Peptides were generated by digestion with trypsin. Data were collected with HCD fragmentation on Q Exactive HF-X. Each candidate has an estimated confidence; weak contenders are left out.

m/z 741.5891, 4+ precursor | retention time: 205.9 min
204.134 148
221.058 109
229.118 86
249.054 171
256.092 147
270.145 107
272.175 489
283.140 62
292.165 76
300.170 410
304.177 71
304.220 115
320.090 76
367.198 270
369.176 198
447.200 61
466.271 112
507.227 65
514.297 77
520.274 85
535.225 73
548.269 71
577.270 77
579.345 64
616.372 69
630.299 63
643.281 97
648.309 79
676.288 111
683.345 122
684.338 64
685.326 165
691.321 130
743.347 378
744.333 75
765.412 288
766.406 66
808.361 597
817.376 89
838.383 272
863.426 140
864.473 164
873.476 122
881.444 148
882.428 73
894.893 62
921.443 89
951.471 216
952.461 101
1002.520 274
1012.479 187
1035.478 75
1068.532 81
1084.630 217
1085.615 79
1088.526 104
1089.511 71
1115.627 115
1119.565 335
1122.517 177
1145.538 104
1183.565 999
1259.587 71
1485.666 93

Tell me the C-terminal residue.
That is arginine (R).

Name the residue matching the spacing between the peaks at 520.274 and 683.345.
For a gap of 163.071, the match is tyrosine (Y), with residue mass 163.063.

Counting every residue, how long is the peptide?
24 residues.

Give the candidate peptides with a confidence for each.
YKVEYPTMYSTDPENGHLFNC[Carboxymethyl]IQR
Conf.: 0.99

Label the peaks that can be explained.
b2 292.165 | b4 520.274 | internal PENGH 535.225 | y4 577.270 | y10^2 630.299 | internal PENGHL 648.309 | b5 683.345 | y5 691.321 | y12^2 743.347 | y6 838.383 | b7-H2O 863.426 | b7 881.444 | y15^2 894.893 | y7 951.471 | b8 1012.479 | y8 1088.526 | y9 1145.538 | y10 1259.587 | y12 1485.666

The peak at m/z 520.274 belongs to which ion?
Peak m/z 520.274 -> b4: the first 4 residues (YKVE), charge 1+.

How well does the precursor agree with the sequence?
We calculate m/z 741.5889, so the error is +0.2 ppm.

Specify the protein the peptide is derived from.
Glutathione S-transferase 3, mitochondrial (MGST3, U3F5B8, Callithrix jacchus), residues 36 to 59.